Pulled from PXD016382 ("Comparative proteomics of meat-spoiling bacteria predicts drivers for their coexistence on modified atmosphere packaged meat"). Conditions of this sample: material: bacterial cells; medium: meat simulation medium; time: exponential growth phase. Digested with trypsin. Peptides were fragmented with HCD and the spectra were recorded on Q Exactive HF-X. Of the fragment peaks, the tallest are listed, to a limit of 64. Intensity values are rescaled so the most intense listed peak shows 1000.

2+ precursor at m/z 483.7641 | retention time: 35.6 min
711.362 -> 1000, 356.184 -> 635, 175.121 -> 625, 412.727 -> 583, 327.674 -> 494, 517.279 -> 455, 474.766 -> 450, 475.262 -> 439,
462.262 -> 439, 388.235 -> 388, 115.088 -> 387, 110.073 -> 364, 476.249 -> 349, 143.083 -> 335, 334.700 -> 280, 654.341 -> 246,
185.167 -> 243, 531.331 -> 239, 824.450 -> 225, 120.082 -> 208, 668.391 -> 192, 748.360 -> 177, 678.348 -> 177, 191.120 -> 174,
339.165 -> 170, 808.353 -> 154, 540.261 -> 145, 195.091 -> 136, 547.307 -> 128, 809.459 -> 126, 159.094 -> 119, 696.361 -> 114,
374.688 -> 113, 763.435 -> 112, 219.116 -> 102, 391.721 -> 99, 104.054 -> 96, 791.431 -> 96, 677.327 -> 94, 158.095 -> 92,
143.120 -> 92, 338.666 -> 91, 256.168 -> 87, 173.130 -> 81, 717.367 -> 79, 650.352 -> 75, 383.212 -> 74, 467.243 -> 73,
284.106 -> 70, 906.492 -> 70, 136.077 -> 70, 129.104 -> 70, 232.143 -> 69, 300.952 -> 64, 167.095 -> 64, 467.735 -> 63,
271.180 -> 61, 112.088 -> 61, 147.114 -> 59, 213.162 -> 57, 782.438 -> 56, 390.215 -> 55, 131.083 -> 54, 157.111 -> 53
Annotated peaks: 110.073 (imm H) | 112.088 (imm R-NH3) | 115.088 (a1) | 143.083 (b1) | 157.111 (y1-H2O) | 158.095 (y1-NH3) | 167.095 (int(GH-CO)) | 175.121 (y1) | 195.091 (int(GH)) | 232.143 (y2) | 256.168 (b2) | 327.674 (y6++) | 356.184 (y7++) | 388.235 (y4) | 412.727 (y8++) | 517.279 (y5) | 654.341 (y6) | 711.362 (y7) | 824.450 (y8)
ID: [Carbamyl]-VIGHEGVGR 0.90
PTMs: carbamylation on the N-terminus | Calculated mass: 965.5043 Da | Intensity explained: 50% | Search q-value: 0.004 | Stretches of unproven order: G6-V7